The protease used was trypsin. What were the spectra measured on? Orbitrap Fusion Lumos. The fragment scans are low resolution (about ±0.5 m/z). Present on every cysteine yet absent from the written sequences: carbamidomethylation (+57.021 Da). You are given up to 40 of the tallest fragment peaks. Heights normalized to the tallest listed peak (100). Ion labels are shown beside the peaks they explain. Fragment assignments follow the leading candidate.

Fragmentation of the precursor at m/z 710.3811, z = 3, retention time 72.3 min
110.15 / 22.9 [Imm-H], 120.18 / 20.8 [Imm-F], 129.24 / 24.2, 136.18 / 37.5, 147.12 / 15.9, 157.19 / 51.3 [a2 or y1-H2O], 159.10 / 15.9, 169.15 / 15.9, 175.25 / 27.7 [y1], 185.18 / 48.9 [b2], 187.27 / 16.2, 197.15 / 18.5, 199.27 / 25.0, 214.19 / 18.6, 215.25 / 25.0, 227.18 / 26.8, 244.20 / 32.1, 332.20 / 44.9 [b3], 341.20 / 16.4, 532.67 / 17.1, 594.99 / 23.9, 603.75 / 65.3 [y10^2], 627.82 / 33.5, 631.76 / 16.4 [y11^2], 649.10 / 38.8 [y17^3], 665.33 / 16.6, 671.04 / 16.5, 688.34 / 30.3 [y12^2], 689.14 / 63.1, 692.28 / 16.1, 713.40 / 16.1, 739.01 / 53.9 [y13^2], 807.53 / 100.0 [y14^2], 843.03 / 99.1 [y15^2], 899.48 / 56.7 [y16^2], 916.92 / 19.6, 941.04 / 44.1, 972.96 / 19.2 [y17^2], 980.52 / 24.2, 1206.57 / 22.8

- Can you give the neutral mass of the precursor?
  2128.121 Da, which is the difference m/z − 1.00728 multiplied by 3.

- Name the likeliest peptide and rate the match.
  AIM(+15.99)IAHTLGNAFNLSEVRR (high)

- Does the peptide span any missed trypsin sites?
  1, located after R18.

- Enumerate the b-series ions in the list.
  b2 and b3.

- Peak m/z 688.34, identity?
  m/z 688.34 corresponds to y12^2, i.e. the last 12 residues (LGNAFNLSEVRR), charge 2+.